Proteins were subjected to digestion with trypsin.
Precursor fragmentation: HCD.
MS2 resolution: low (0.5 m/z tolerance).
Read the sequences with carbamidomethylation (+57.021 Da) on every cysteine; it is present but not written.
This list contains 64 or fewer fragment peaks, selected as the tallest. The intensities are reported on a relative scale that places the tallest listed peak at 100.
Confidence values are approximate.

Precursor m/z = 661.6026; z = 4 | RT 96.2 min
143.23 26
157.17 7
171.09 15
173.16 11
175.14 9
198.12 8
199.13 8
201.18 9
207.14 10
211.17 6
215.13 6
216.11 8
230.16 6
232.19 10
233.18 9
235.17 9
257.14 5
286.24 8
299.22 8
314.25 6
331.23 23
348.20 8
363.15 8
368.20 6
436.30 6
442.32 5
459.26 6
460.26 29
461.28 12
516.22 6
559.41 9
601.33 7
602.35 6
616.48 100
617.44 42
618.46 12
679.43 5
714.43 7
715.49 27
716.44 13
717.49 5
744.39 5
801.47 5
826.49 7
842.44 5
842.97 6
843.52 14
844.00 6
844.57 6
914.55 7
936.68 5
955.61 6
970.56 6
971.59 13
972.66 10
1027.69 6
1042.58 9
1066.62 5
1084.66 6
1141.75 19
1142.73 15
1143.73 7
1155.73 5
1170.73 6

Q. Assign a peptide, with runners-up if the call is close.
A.
#1 GIQSFLLSIYNEHGIQQVGVEVGR (prob. 99%)

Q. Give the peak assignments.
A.
a2	143.23
y1-18	157.17
b2	171.09
y1	175.14
y2-17	215.13
y2	232.19
b3	299.22
y3-17	314.25
y3	331.23
b4-18	368.20
y4-18	442.32
y4	460.26
y4+i	461.28
b5-17	516.22
y5	559.41
y6	616.48
y6+i	617.44
y7	715.49
y7+i	716.44
y8-17	826.49
y15^2	842.97
y8	843.52
y9	971.59
y9+i	972.66
y10-18	1066.62
y10	1084.66
y11	1141.75
y11+i	1142.73

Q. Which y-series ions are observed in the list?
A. y1, y2, y3, y4, y5, y6, y7, y8, y9, y10, y11 and y15.